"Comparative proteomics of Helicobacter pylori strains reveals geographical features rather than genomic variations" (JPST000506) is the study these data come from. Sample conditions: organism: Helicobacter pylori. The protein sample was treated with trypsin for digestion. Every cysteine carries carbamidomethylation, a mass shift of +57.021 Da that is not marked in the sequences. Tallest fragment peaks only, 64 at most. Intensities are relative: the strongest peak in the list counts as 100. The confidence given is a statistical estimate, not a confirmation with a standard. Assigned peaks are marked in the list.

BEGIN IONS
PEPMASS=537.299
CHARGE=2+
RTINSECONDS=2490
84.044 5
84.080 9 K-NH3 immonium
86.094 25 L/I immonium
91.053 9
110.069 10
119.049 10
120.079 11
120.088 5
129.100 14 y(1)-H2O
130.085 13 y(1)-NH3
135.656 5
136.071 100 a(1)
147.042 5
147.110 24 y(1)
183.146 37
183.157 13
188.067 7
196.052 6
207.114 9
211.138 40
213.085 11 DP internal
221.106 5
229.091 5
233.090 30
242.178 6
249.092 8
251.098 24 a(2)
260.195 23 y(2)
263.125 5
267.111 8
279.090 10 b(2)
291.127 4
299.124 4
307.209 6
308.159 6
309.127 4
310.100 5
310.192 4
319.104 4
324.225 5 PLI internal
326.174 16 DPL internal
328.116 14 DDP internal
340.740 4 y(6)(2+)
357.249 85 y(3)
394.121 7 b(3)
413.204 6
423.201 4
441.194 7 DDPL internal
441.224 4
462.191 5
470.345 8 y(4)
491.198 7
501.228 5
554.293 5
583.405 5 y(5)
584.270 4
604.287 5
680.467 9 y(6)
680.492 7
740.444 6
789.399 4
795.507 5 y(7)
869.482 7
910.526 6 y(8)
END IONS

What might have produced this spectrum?
1. YDDPLIPLK [0.99]

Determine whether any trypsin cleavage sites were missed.
Missed cleavages: none.

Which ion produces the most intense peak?
Ion a(1) is the peak at m/z 136.071: the first residue (Y), charge 1+, minus CO.

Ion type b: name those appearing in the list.
b2 and b3.